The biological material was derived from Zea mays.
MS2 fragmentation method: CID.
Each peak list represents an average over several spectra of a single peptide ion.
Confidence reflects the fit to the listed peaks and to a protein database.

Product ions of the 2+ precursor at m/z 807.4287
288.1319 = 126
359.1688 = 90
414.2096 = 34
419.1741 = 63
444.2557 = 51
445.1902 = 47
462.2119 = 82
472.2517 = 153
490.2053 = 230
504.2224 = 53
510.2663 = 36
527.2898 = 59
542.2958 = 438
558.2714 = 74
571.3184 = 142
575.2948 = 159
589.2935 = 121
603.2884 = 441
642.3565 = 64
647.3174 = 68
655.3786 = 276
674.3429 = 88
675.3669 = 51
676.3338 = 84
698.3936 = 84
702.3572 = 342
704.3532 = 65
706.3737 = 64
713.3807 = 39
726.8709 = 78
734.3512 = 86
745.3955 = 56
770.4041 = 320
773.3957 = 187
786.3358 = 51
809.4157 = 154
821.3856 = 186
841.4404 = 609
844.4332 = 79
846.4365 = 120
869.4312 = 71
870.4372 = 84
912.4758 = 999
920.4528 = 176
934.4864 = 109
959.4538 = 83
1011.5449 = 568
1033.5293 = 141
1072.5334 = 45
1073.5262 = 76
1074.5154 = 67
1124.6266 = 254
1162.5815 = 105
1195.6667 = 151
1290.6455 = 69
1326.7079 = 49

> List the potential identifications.
MGVMALVAADLPGVNR (almost certain)

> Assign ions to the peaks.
{"y5": 542.2958, "y6": 655.3786, "y7": 770.4041, "y8": 841.4404, "y9": 912.4758, "y10": 1011.5449, "y11": 1124.6266, "y12": 1195.6667, "y13": 1326.7079, "y14 2+": 713.3807, "b3": 288.1319, "b4": 419.1741, "b5": 490.2053, "b6": 603.2884, "b7": 702.3572, "b8": 773.3957, "b9": 844.4332, "b10": 959.4538, "b11": 1072.5334, "a5": 462.2119, "a6": 575.2948, "a8": 745.3955, "internal GVMA": 359.1688}

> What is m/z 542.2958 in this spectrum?
mz=542.2958; ion=y5; description=the last 5 residues (PGVNR), charge 1+

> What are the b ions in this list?
b3, b4, b5, b6, b7, b8, b9, b10 and b11.

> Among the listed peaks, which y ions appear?
y5, y6, y7, y8, y9, y10, y11, y12, y13 and y14.

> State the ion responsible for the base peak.
m/z 912.4758 is identified as y9, representing the last 9 residues (AADLPGVNR), charge 1+.